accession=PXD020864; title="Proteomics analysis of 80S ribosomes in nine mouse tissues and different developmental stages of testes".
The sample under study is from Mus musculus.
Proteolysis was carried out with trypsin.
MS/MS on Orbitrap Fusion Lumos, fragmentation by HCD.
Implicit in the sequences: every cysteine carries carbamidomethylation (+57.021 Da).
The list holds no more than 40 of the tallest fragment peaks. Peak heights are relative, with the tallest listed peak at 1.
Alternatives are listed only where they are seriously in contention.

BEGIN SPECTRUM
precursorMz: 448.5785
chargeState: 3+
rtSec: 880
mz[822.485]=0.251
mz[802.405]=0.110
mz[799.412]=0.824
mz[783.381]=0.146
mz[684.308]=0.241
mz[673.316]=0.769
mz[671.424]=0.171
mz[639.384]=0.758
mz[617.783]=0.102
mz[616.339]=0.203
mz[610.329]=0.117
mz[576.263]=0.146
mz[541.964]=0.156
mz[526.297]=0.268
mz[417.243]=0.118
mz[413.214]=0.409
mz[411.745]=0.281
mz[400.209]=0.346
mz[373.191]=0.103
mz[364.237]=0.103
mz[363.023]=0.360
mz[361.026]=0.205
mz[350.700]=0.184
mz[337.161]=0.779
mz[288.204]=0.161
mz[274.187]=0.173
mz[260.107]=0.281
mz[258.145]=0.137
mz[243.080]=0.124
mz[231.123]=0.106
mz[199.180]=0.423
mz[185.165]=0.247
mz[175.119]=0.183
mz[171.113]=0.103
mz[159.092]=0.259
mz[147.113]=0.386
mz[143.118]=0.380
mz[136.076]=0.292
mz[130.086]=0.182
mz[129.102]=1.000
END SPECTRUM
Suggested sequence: YKHWLAQQAAK, probability 90%
Modified residues: none | Elemental formula: C63H94N18O15 | Precursor mass error: -0.7 ppm | Precursor neutral mass: 1342.714 Da | Order not fixed by the main ion series: Y1-L5, Q8-A10
Assignments:
129.102 y1-H2O+
130.086 y1-NH3+
136.076 Y immonium
147.113 y1+
159.092 W immonium
400.209 b6++
417.243 y4+
616.339 y6+
799.412 b6+